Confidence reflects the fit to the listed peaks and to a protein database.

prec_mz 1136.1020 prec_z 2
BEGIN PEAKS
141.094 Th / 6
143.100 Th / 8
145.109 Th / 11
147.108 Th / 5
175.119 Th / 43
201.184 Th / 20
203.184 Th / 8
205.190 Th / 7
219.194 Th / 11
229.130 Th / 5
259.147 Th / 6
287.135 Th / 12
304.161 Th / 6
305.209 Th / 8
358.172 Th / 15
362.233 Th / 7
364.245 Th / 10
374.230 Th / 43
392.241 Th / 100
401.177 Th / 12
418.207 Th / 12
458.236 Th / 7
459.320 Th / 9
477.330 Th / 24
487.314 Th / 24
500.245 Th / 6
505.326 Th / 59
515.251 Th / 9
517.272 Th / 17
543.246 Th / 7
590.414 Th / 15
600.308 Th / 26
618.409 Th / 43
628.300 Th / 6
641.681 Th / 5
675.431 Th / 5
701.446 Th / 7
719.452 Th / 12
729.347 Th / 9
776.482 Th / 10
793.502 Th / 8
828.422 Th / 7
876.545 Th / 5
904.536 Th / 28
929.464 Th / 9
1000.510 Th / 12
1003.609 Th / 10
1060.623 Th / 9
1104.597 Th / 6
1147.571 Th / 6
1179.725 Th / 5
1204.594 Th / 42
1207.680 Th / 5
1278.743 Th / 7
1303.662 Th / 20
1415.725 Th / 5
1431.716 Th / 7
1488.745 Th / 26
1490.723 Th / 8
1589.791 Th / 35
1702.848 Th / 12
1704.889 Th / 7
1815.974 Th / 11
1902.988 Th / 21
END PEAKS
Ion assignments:
175.119 y1 +R
304.161 y2 +E
418.207 y3 +N
517.272 y4 +V
392.241 b1 +[+304.2054]-S
505.326 b2 +L
618.409 b3 +L
719.452 b4 +T
776.482 b5 +G
904.536 b6 +Q
1003.609 b7 +V
1060.623 b8 +G
1207.680 b9 +F
1278.743 b10 +A
287.135 y2-NH3
401.177 y3-NH3
500.245 y4-NH3
600.308 y5-CH4SO
729.347 y6-CH4SO
828.422 y7-CH4SO
929.464 y8-CH4SO
1147.571 y10-CH4SO
1204.594 y11-CH4SO
1303.662 y12-CH4SO
1431.716 y13-CH4SO
1488.745 y14-CH4SO
1589.791 y15-CH4SO
487.314 b2-H2O
701.446 b4-H2O
364.245 a1
477.330 a2
590.414 a3
876.545 a6
305.209 whole tag
Putative peptide: [+304.2054]-SLLTGQVGFATVEM[+15.9949]VNER - 0.99
Modifications: an iTRAQ 8-plex tag on the N-terminus and oxidation on M14 | Chemical formula: C91[13C]7H163N26[15N]O32S | Calculated monoisotopic mass: 2270.1883 Da | Intensity explained: 69% | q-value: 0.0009 | Observed mass: 2270.189 Da

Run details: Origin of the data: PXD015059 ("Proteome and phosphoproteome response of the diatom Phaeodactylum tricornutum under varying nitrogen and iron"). Source species: Phaeodactylum tricornutum. Proteins were digested with trypsin. Instrument of acquisition: LTQ Orbitrap Velos.